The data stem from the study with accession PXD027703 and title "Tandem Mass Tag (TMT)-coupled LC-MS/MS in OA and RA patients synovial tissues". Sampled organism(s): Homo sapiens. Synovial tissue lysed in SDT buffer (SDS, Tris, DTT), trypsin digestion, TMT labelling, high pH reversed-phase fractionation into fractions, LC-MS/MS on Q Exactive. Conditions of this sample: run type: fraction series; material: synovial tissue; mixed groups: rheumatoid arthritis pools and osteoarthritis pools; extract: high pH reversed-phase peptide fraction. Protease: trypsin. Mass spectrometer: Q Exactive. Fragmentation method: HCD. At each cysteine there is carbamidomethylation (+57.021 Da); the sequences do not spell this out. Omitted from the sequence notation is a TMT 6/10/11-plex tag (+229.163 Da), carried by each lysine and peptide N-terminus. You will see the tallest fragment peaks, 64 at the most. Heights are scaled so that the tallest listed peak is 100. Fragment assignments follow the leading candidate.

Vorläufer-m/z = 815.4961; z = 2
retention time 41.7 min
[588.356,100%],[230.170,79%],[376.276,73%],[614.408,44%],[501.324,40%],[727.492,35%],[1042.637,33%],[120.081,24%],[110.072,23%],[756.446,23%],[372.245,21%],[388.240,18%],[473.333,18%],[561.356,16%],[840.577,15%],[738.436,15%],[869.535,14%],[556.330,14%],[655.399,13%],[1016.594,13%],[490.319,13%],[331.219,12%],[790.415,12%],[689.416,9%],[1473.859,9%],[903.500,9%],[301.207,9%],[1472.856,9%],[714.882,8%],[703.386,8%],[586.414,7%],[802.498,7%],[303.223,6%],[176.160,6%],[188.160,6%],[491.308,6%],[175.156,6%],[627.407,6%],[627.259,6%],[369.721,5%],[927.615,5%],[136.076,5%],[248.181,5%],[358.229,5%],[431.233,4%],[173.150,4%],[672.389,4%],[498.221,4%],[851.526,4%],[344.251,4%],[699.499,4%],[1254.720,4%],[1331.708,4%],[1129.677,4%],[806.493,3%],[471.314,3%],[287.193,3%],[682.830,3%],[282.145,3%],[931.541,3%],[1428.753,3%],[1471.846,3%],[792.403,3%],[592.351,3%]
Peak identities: {"tag ion": 230.170, "a(1)": 303.223, "b(1)": 331.219, "y(1)": 376.276, "b(2)": 388.240, "a(3)": 473.333, "y(2)": 491.308, "b(3)": 501.324, "y(8)-H2O^2+": 556.330, "a(4)": 586.414, "y(3)": 588.356, "b(4)": 614.408, "a(5)": 699.499, "y(4)": 703.386, "b(5)": 727.492, "y(5)": 790.415, "p-H2O^2+": 806.493, "b(6)": 840.577, "y(6)": 903.500, "b(7)": 927.615, "y(7)": 1016.594, "b(8)": 1042.637, "y(8)": 1129.677, "b(10)": 1254.720}
Assignment: TGLLLLSDPDK 0.99
Modifications: only the fixed ones
Chemical formula: C68[13C]8H130N14[15N]2O22
Calculated monoisotopic mass: 1628.9755 Da
Precursor mass error: +1.3 ppm
Matched intensity: 64%
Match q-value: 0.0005
Protein's organism: Homo sapiens